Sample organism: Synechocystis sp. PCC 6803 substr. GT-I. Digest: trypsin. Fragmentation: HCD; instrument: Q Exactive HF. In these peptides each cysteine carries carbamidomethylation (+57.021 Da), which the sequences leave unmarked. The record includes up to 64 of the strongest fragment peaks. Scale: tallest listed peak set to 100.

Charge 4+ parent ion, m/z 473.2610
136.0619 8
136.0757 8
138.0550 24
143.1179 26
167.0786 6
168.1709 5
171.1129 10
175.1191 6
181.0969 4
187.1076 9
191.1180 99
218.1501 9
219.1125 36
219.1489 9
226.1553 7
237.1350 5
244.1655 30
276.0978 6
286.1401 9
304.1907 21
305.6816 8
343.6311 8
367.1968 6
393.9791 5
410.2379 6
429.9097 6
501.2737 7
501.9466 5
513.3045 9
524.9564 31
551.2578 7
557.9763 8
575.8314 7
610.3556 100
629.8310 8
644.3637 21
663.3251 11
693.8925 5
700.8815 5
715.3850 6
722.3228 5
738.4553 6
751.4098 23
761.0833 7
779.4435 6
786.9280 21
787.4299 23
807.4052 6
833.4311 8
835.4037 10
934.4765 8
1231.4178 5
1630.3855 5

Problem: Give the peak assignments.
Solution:
244.1655 y2
513.3045 y5
610.3556 y6
305.6816 y6^2
738.4553 y7
575.8314 y11^2
644.3637 y12^2
429.9097 y12^3
693.8925 y13^2
751.4098 y14^2
501.2737 y14^3
786.9280 y15^2
524.9564 y15^3
557.9763 y16^3
219.1125 b2
226.1553 y2-H2O
191.1180 a2
143.1179 int(VA-CO)
171.1129 int(VA)
237.1350 int(VH)
286.1401 int(VAD)
367.1968 int(PPTA)
787.4299 y15^2 M+1

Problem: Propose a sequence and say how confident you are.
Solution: AFVADVHQGNIKPPTAPK
Match confidence: confident

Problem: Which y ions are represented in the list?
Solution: y2, y5, y6, y7, y11, y12, y13, y14, y15 and y16.

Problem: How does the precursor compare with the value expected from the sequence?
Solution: Theoretical m/z 473.2613; mass error -0.5 ppm.